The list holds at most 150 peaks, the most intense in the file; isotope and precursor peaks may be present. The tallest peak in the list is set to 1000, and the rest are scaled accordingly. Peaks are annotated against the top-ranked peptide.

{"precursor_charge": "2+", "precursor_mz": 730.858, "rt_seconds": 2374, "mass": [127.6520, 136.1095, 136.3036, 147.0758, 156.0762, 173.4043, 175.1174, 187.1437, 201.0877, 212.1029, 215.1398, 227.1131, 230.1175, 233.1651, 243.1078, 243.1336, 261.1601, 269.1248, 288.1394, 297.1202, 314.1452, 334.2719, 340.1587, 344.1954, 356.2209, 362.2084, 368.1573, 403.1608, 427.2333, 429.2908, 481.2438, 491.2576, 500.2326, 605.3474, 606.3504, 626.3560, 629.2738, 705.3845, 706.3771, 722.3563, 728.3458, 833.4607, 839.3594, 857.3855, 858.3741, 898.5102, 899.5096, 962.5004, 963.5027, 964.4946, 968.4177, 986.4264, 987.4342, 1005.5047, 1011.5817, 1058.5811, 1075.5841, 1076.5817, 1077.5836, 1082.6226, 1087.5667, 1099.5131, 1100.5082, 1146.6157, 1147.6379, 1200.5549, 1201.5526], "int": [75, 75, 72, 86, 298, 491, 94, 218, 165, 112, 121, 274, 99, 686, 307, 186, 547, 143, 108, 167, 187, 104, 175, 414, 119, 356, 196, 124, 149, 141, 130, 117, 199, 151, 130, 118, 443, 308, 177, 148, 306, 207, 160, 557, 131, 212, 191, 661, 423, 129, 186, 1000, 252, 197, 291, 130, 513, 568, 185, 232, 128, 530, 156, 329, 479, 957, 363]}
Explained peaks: 156.0762 [y1 +H]; 227.1131 [y2 +A]; 500.2326 [y4 +C[Carbamidomethyl]I]; 629.2738 [y5 +E]; 728.3458 [y6 +V]; 857.3855 [y7 +E]; 986.4264 [y8 +E]; 1099.5131 [y9 +L]; 1200.5549 [y10 +T]; 261.1601 [b2 +LF]; 362.2084 [b3 +T]; 968.4177 [y8-H2O]; 344.1954 [b3-H2O]; 233.1651 [a2]; 187.1437 [int TL-CO]; 215.1398 [int TL]; 243.1336 [int LE]; 987.4342 [y8 13C]; 1100.5082 [y9 13C]; 1201.5526 [y10 13C]
Possible sequences:
1. LFTLEEVEC[Carbamidomethyl]IAH, probability 99%
Modified residues: carbamidomethylation on C9
Matched intensity: 46%
Organism: Ferrimicrobium acidiphilum
Observed mass: 1459.701 Da
Specificity: one end was not made by the enzyme

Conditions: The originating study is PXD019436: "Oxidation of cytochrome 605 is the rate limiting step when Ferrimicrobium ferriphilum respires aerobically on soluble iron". In terms of species, the sample is from Ferrimicrobium acidiphilum DSM 19497. Sample conditions: strain: DSM 19497; material: cells. Enzyme used for proteolysis: trypsin. The instrument was Orbitrap Fusion, and the fragmentation method was HCD.